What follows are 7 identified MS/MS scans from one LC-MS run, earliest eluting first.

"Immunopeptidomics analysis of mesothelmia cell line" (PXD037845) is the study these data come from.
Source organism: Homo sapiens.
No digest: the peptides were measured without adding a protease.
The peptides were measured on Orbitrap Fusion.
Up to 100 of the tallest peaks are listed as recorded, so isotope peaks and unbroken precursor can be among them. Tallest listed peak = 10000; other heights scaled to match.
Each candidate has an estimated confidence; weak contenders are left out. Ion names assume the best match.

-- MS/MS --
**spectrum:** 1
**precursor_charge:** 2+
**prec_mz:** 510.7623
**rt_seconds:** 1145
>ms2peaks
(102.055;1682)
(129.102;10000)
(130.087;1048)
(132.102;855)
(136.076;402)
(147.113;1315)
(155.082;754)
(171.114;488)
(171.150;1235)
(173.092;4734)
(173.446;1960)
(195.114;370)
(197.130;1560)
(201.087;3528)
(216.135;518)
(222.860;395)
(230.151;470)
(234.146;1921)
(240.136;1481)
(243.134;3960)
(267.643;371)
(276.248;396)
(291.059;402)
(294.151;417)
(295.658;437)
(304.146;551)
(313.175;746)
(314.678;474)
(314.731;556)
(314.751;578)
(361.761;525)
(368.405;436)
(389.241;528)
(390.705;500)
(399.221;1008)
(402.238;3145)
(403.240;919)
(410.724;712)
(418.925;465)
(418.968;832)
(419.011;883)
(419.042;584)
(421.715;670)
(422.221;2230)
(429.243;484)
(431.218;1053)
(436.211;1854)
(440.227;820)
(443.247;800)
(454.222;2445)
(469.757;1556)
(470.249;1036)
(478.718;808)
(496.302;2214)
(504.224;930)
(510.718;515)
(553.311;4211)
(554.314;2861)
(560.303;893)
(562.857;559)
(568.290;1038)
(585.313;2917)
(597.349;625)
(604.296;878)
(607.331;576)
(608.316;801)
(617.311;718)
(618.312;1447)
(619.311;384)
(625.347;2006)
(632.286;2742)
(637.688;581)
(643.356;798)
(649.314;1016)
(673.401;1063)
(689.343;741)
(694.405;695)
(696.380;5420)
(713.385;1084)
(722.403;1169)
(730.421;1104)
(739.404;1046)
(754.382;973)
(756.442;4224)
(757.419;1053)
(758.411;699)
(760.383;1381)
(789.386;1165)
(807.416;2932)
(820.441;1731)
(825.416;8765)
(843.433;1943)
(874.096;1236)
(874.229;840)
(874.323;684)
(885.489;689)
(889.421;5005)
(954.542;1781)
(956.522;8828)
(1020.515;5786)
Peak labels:
immonium E: 102.055
y1: 132.102
a2: 173.092
b2: 201.087
y2-H2O: 243.134
y3: 389.241
y6²⁺: 410.724
b7-H2O²⁺: 436.211
b4-CH4SO: 440.227
b4: 504.224
b5-CH4SO: 568.290
b5: 632.286
y5: 673.401
b6-CH4SO: 696.380
y6-CH4SO: 756.442
b6: 760.383
y6: 820.441
b7: 889.421
precursor: 1020.515
Best hit: AEM(ox)RQKEI
ID confidence: 99%
Modified residues: oxidation on M3
Formula: C41H73N13O15S
Protein: DNA (cytosine-5)-methyltransferase 1 (DNMT1, P26358)
Residues: 900-907

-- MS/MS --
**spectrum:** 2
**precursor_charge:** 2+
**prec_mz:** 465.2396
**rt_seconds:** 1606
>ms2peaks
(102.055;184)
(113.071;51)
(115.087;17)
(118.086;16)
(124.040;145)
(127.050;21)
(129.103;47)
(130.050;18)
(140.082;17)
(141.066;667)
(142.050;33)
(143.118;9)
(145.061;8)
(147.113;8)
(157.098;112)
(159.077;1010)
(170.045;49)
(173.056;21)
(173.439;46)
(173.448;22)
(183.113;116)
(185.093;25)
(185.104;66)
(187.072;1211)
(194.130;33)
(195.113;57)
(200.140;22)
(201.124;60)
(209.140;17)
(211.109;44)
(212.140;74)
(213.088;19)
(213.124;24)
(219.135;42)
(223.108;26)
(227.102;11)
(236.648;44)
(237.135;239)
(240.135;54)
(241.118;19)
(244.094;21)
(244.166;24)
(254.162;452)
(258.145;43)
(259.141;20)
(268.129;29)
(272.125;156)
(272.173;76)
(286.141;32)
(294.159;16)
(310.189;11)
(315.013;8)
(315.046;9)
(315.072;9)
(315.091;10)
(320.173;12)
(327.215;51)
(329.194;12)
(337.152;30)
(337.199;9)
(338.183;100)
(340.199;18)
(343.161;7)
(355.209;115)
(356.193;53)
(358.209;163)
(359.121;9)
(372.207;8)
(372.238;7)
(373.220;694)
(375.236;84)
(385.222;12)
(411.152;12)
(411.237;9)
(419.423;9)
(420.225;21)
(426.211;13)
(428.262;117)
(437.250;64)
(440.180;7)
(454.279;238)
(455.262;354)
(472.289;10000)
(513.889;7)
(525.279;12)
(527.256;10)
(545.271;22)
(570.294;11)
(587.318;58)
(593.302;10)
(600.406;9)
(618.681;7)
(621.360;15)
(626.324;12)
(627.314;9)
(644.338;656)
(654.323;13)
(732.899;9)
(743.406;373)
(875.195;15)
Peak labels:
immonium E: 102.055
y1: 118.086
int(VG-CO): 129.103
int(GD-CO): 145.061
int(VG): 157.098
a2: 159.077
int(GD): 173.056
int(DP-CO): 185.093
b2: 187.072
y2-H2O: 201.124
int(DP): 213.088
y2: 219.135
y4²⁺: 236.648
int(PR): 254.162
a3: 258.145
b3-H2O: 268.129
int(VGD): 272.125
b3: 286.141
y5²⁺: 294.159
int(PRT-H2O): 337.199
b4: 343.161
int(PRT): 355.209
y3-NH3: 358.209
y7²⁺: 372.207
y3: 375.236
int(GDPR): 426.211
b5-H2O: 440.180
y4-H2O: 454.279
y4-NH3: 455.262
y4: 472.289
y5-NH3: 570.294
y5: 587.318
y6-H2O: 626.324
y6-NH3: 627.314
y6: 644.338
y7: 743.406
Best hit: GEVGDPRTV
ID confidence: 90%
Modified residues: none
Formula: C38H64N12O15
Protein: CUB and sushi domain-containing protein 3 (CSMD3, Q7Z407)
Residues: 609-617

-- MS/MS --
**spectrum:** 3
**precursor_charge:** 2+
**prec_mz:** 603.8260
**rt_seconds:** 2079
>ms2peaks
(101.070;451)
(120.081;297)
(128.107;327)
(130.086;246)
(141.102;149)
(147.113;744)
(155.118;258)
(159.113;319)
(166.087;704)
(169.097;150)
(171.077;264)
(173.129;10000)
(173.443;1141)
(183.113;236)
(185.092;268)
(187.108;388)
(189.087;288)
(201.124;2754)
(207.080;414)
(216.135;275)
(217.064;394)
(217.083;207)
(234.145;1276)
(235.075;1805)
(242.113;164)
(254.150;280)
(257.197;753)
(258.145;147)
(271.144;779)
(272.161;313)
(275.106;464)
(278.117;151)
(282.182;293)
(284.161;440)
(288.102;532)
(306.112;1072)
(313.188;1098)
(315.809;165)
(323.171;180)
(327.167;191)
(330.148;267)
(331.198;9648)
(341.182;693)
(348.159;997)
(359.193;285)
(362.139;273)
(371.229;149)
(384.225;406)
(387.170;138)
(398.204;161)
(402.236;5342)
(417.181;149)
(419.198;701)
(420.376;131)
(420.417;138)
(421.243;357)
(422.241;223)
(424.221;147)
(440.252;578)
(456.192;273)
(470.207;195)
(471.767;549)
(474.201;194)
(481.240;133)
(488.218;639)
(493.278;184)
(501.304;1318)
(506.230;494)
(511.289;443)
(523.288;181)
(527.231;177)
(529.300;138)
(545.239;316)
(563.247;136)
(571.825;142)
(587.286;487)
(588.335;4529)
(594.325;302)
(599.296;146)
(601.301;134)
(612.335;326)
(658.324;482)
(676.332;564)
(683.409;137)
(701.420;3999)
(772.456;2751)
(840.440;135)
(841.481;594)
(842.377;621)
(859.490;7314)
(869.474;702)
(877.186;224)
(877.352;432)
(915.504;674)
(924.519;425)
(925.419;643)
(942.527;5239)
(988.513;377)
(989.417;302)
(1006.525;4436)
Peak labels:
y1-NH3: 130.086
int(AP-CO): 141.102
y1: 147.113
int(SV-CO): 159.113
int(AP): 169.097
a2: 173.129
b2-H2O: 183.113
int(PS): 185.092
int(SV): 187.108
b2: 201.124
int(M(ox)S-CO): 207.080
y2-H2O: 216.135
int(M(ox)S-H2O): 217.064
y2: 234.145
int(M(ox)S): 235.075
int(SAL-H2O): 254.150
int(SVA): 258.145
int(SAL): 272.161
b3-CH4SO: 284.161
int(M(ox)SA-H2O): 288.102
int(M(ox)SA): 306.112
y3-H2O: 313.188
b3-H2O: 330.148
y3: 331.198
b3: 348.159
int(SALS): 359.193
int(ALSV): 371.229
y4-H2O: 384.225
y4: 402.236
b4-H2O: 417.181
int(M(ox)SAL): 419.198
y9-H2O²⁺: 421.243
b5-H2O: 488.218
y5: 501.304
b5: 506.230
precursor-CH4SO²⁺: 571.825
y6: 588.335
b6-H2O: 601.301
y7-H2O: 683.409
y7: 701.420
y8: 772.456
y9-H2O: 841.481
y9: 859.490
y10-CH4SO: 942.527
y10-H2O: 988.513
y10: 1006.525
Best hit: TVM(ox)SALSVAPSK
ID confidence: 99%
Modified residues: oxidation on M3
Formula: C51H91N13O18S
Protein: MICOS complex subunit MIC13 (MICOS13, Q5XKP0)
Residues: 90-101
Probably mixed in: SEM(ox)NERNYF, charge 2, m/z 603.25; its peaks: y1 166.087, b2 217.083, y4 599.296, y6 842.377, b7 877.352, y7 989.417

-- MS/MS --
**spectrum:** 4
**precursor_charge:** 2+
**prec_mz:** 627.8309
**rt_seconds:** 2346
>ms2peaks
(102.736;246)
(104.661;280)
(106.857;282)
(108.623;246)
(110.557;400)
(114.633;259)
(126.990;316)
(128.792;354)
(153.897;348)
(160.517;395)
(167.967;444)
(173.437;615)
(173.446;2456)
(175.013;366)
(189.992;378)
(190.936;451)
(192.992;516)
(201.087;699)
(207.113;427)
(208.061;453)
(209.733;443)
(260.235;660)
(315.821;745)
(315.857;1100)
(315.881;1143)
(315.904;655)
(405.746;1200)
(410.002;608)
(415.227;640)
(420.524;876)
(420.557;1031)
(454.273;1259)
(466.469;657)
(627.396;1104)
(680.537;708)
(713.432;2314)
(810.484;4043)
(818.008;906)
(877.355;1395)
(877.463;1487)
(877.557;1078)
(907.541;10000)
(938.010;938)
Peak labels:
b2: 201.087
y7²⁺: 405.746
y8²⁺: 454.273
y6: 713.432
y7: 810.484
y8: 907.541
Best hit: AEM(ox)PPPQSRLL
ID confidence: 90%
Modified residues: oxidation on M3
Formula: C54H91N15O17S
Protein: Probable helicase with zinc finger domain (HELZ, P42694)
Residues: 1595-1605

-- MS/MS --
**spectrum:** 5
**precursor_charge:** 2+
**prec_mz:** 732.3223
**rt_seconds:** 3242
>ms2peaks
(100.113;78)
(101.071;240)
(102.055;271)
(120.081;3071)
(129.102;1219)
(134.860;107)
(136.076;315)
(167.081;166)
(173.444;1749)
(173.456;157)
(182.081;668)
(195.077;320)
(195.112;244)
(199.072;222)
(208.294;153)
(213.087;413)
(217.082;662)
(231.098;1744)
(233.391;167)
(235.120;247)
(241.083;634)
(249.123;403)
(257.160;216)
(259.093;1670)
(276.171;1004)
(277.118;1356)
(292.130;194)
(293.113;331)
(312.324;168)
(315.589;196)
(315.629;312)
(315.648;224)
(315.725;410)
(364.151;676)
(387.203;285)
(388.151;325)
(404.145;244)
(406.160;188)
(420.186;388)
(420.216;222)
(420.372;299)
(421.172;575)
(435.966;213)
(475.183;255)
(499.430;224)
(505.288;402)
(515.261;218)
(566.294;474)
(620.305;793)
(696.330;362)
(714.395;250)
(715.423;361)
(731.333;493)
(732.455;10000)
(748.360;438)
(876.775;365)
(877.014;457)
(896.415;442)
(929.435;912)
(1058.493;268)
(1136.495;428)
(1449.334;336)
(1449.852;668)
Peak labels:
immonium Q: 101.071
a1: 102.055
immonium F: 120.081
immonium Y: 136.076
y1: 182.081
int(ES-H2O): 199.072
int(ES): 217.082
a2: 231.098
b2-H2O: 241.083
int(EF-CO): 249.123
int(KQ): 257.160
b2: 259.093
int(FK): 276.171
int(EF): 277.118
y2-H2O: 292.130
y2-NH3: 293.113
int(FES): 364.151
b3-H2O: 388.151
b3: 406.160
y3-H2O: 420.186
y3-NH3: 421.172
y4: 566.294
y5-NH3: 696.330
y7: 929.435
b9-H2O: 1136.495
Best hit: EEFESEFKQQY
ID confidence: 99%
Modified residues: none
Formula: C66H90N14O24
Protein: Serine/threonine-protein kinase MRCK alpha (CDC42BPA, Q5VT25)
Residues: 755-765

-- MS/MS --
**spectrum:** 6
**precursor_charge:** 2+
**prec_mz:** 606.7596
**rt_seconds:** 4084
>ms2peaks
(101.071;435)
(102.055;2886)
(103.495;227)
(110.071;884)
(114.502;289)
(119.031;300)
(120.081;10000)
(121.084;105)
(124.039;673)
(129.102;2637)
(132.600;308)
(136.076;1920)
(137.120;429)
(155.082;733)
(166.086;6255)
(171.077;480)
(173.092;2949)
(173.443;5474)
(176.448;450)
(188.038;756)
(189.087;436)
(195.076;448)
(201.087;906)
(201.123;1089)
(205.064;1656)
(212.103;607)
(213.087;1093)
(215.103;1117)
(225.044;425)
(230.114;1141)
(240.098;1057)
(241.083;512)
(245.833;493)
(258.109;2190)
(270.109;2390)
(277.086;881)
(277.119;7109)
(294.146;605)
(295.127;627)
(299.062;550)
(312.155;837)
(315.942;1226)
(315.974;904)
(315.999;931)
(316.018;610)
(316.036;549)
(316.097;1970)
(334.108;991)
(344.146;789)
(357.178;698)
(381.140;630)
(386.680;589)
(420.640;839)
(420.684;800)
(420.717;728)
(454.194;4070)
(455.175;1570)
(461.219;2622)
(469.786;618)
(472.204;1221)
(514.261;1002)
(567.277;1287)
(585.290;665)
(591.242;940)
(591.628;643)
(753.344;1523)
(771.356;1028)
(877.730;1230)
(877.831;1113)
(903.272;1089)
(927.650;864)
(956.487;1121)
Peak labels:
a1: 101.071
immonium E: 102.055
immonium F: 120.081
immonium F M+1: 121.084
y1: 166.086
int(GM(ox)): 205.064
int(VD): 215.103
a2: 230.114
b2-H2O: 240.098
b2-NH3: 241.083
b2: 258.109
int(M(ox)E): 277.086
y2-H2O: 277.119
y2: 295.127
int(EGM(ox)-H2O): 316.097
int(EGM(ox)): 334.108
int(EVD): 344.146
b3: 357.178
b4-H2O: 454.194
b4-NH3: 455.175
b4: 472.204
b5-H2O: 567.277
b5: 585.290
b7-H2O: 753.344
b7: 771.356
Best hit: QEVDIEGM(ox)EF
ID confidence: 99%
Modified residues: oxidation on M8
Formula: C51H77N11O21S
Protein: Max dimerization protein 4 (MXD4, Q14582)
Residues: 157-166

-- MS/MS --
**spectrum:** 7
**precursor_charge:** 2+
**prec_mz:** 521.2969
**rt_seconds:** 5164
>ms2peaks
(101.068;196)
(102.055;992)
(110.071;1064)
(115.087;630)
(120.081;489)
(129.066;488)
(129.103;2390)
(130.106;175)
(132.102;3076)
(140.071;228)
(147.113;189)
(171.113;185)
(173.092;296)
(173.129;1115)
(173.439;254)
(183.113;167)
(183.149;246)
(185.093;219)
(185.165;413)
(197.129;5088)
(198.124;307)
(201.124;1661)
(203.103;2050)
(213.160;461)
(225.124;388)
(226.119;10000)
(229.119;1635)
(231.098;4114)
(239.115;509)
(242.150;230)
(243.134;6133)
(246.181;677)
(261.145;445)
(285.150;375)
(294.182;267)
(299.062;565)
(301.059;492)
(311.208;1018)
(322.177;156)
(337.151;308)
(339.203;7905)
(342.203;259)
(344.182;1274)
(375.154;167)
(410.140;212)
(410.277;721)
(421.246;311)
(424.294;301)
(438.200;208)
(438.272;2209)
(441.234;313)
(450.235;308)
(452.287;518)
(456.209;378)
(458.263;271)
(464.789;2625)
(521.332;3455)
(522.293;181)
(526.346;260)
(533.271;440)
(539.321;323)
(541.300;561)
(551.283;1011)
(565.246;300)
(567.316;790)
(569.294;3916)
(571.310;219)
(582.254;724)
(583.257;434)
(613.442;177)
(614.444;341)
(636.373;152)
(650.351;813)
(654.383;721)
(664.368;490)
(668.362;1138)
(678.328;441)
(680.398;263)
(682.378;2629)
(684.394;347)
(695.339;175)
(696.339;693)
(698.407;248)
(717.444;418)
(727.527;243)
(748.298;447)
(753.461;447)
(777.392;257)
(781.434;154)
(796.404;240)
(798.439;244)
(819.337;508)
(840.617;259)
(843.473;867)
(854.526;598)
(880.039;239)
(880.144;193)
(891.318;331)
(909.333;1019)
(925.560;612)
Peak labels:
immonium E: 102.055
y1: 132.102
a2: 203.103
b2: 231.098
y2-H2O: 243.134
y2: 261.145
int(IPQ): 339.203
y3-H2O: 342.203
b3: 344.182
int(PQIV): 438.272
b4: 441.234
int(IPQI): 452.287
a5: 541.300
b5-H2O: 551.283
int(PQIVE): 567.316
b5: 569.294
a6: 654.383
b6-H2O: 664.368
y6-H2O: 680.398
b6: 682.378
y6: 698.407
Best hit: TEIPQIVEI
ID confidence: 99%
Modified residues: none
Formula: C47H80N10O16
Protein: Suppressor of cytokine signaling 5 (SOCS5, O75159)
Residues: 84-92